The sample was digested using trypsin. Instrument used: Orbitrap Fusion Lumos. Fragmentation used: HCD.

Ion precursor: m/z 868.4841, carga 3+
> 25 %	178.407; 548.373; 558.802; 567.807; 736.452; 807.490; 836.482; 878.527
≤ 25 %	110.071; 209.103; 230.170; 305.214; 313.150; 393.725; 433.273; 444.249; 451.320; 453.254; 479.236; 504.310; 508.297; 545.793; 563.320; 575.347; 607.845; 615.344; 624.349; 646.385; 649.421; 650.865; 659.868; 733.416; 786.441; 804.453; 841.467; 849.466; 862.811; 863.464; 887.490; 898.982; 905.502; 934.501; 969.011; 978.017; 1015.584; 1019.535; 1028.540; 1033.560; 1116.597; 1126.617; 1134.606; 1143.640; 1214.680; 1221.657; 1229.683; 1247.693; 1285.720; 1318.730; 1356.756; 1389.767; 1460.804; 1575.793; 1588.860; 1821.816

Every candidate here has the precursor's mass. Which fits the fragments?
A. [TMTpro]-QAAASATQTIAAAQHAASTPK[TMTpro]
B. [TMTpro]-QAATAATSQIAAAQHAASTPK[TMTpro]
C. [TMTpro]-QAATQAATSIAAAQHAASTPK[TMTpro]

Select A ([TMTpro]-QAAASATQTIAAAQHAASTPK[TMTpro]).

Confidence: 99%
What each peak is: {"548.373": "y2", "807.490": "y5", "878.527": "y6", "736.452": "y4", "1015.584": "y7", "804.453": "b6", "934.501": "b17++", "649.421": "y3", "898.982": "b16++", "1134.606": "b9", "1389.767": "b12", "110.071": "imm H", "508.297": "y7++", "451.320": "y1", "905.502": "b7", "863.464": "b15++", "862.811": "precursor-NH3+++", "646.385": "b4", "1318.730": "b11", "433.273": "b1", "444.249": "int. TQTI", "1033.560": "b8", "575.347": "b3", "1247.693": "b10", "1214.680": "y9", "504.310": "b2", "841.467": "y14-NH3++", "1460.804": "b13", "1588.860": "b14", "209.103": "int. HA", "1116.597": "b9-H2O", "733.416": "b5", "563.320": "y8-H2O++", "1019.535": "b19-H2O++", "1356.756": "y11", "1285.720": "y10", "305.214": "tag ion", "1229.683": "b10-H2O", "1126.617": "y8-NH3", "969.011": "b18-H2O++", "607.845": "y9++", "887.490": "b7-H2O", "1143.640": "y8", "1028.540": "b19++", "978.017": "b18++", "786.441": "b6-H2O"}